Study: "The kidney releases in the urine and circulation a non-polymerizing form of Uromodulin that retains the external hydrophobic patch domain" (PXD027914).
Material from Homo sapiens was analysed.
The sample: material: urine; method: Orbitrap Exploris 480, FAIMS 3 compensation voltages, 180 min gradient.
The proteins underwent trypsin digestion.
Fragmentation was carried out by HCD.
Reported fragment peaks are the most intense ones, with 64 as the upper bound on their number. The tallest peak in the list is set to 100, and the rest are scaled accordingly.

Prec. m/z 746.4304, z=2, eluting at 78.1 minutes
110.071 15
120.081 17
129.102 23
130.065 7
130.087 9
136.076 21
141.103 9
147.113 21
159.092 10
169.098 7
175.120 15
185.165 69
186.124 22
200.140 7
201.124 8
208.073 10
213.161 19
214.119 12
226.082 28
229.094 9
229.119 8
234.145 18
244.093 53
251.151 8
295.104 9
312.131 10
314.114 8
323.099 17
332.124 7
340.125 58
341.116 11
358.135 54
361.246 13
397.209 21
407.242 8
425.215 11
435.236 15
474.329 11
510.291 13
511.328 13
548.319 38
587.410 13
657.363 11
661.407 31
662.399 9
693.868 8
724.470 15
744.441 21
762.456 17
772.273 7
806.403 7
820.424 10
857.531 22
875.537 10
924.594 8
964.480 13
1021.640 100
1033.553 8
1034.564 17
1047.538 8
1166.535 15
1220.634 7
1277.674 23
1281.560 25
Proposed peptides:
#1 ENNLPSLHLITIK	near certain
Modified residues: none
Elemental formula: C67H114N18O20
Theoretical neutral mass: 1490.8457 Da
Matched intensity: 45%
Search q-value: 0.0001
Source protein: Protocadherin-12 (PCDH12, Q9NPG4)
Peak annotations: 147.113 is y1 +K, 361.246 is y3 +TI, 474.329 is y4 +I, 587.410 is y5 +L, 724.470 is y6 +H, 924.594 is y8 +SL, 1021.640 is y9 +P, 511.328 is y9^2+, 244.093 is b2 +EN, 358.135 is b3 +N, 129.102 is y1-H2O, 130.087 is y1-NH3, 226.082 is b2-H2O, 340.125 is b3-H2O, 435.236 is internal PSLH, 548.319 is internal PSLHL, 661.407 is internal PSLHLI, 110.071 is imm(H)